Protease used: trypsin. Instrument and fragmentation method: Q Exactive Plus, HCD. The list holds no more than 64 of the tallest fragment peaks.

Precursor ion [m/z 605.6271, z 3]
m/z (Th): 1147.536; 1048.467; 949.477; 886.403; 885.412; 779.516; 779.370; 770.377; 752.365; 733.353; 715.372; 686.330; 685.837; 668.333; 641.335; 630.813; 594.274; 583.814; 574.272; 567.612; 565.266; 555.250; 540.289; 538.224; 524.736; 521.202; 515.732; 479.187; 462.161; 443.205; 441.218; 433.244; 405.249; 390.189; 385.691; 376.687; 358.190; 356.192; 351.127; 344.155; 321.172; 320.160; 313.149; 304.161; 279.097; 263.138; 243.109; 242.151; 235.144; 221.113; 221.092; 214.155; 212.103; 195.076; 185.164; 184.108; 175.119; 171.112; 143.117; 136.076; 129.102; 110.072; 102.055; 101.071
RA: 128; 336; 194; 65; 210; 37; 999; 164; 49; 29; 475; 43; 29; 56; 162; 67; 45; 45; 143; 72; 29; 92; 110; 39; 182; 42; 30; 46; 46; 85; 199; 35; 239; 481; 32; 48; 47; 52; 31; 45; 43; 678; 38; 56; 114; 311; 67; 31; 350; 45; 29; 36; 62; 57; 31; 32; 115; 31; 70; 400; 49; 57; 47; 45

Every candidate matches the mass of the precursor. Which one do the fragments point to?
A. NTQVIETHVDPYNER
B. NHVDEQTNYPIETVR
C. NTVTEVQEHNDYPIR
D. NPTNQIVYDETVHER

Result: D, NPTNQIVYDETVHER. The b and y ions that match come to 3 for A, 1 for B, 1 for C and 20 for D.

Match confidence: very strong
Labelled peaks:
imm(Q) 101.07
imm(E) 102.06
imm(H) 110.07
imm(Y) 136.08
y1 175.12
a2 184.11
b2-17 195.08
b2 212.10
y3^2 221.11
y2 304.16
b3 313.15
y5^2 321.17
internal TNQ 344.16
internal NQI 356.19
y6-18^2 376.69
y6^2 385.69
y3 441.22
y7^2 443.21
y8-18^2 515.73
y8^2 524.74
b5-17 538.22
y4 540.29
b5 555.25
y9-18^2 565.27
y14^3 567.61
y9^2 574.27
y10^2 630.81
y5 641.34
b6 668.33
y11-18^2 685.84
y11-17^2 686.33
y6-18 752.37
y6 770.38
y7 885.41
y8 1048.47
y9 1147.54